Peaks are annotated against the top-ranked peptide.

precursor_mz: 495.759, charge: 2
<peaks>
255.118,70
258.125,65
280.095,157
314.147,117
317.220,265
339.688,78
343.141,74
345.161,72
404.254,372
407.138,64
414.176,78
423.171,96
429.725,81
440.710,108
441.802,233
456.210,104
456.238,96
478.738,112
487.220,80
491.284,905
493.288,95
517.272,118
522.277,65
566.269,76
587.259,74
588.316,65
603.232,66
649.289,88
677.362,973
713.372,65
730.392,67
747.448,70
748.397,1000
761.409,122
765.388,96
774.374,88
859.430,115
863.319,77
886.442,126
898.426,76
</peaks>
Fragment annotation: y3+ at 317.22 | y4+ at 404.25 | y5+ at 491.28 | y6+ at 677.36 | y7+ at 748.40 | b3+ at 314.15 | b5+ at 587.26 | y7-H2O+ at 730.39 | y8-NH3+ at 859.43 | y8-H2O++ at 429.73 | int AW at 258.13
Leading candidate: NQAWSSLGK [99%]
Modified residues: none; Monoisotopic mass: 989.4930 Da; Bonds covered: 5 of 8; Organism: Homo sapiens; Cleavage: one end was not made by the enzyme

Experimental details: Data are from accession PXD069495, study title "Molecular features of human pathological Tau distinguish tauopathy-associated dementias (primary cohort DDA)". Source species: Homo sapiens. Sample conditions: material: cerebral cortex; clinical group: Alzheimer disease; extract: sarkosyl-insoluble fraction. Digested with trypsin. The mass spectrometer was timsTOF Pro.